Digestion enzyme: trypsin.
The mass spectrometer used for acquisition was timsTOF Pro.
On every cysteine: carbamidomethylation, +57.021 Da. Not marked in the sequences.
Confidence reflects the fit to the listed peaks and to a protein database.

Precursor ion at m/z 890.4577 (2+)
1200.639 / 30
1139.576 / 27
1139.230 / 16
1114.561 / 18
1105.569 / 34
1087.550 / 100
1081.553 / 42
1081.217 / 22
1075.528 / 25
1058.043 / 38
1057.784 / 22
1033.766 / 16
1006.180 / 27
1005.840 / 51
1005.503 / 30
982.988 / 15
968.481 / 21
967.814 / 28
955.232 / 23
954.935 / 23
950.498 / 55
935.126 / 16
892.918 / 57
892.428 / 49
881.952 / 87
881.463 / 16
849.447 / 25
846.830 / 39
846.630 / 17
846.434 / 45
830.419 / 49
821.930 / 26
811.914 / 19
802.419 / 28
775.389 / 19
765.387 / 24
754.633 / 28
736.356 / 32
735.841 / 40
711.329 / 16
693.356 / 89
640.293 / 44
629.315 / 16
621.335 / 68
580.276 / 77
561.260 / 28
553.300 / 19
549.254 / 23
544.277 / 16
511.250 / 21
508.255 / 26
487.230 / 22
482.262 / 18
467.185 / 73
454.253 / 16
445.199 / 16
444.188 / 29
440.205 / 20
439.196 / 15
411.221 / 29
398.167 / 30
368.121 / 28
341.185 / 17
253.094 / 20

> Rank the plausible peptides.
HDDVLLHTLDLAFDR
P(correct): 0.99

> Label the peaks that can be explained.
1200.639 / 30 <y(10)>
1139.576 / 27 <none>
1139.230 / 16 <none>
1114.561 / 18 <none>
1105.569 / 34 <none>
1087.550 / 100 <y(9)>
1081.553 / 42 <none>
1081.217 / 22 <none>
1075.528 / 25 <none>
1058.043 / 38 <none>
1057.784 / 22 <none>
1033.766 / 16 <none>
1006.180 / 27 <none>
1005.840 / 51 <none>
1005.503 / 30 <none>
982.988 / 15 <none>
968.481 / 21 <none>
967.814 / 28 <none>
955.232 / 23 <none>
954.935 / 23 <none>
950.498 / 55 <y(8)>
935.126 / 16 <none>
892.918 / 57 <none>
892.428 / 49 <none>
881.952 / 87 <precursor-NH3++>
881.463 / 16 <precursor-H2O++>
849.447 / 25 <y(7)>
846.830 / 39 <none>
846.630 / 17 <none>
846.434 / 45 <none>
830.419 / 49 <b(7)>
821.930 / 26 <y(14)++>
811.914 / 19 <none>
802.419 / 28 <a(7)>
775.389 / 19 <none>
765.387 / 24 <none>
754.633 / 28 <none>
736.356 / 32 <y(6)>
735.841 / 40 <none>
711.329 / 16 <none>
693.356 / 89 <b(6)>
640.293 / 44 <none>
629.315 / 16 <none>
621.335 / 68 <y(5)>
580.276 / 77 <b(5)>
561.260 / 28 <none>
553.300 / 19 <none>
549.254 / 23 <none>
544.277 / 16 <y(9)++>
511.250 / 21 <none>
508.255 / 26 <y(4)>
487.230 / 22 <none>
482.262 / 18 <none>
467.185 / 73 <b(4)>
454.253 / 16 <none>
445.199 / 16 <none>
444.188 / 29 <none>
440.205 / 20 <none>
439.196 / 15 <a(4)>
411.221 / 29 <none>
398.167 / 30 <none>
368.121 / 28 <b(3)>
341.185 / 17 <none>
253.094 / 20 <b(2)>

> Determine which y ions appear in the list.
y4, y5, y6, y7, y8, y9, y10 and y14.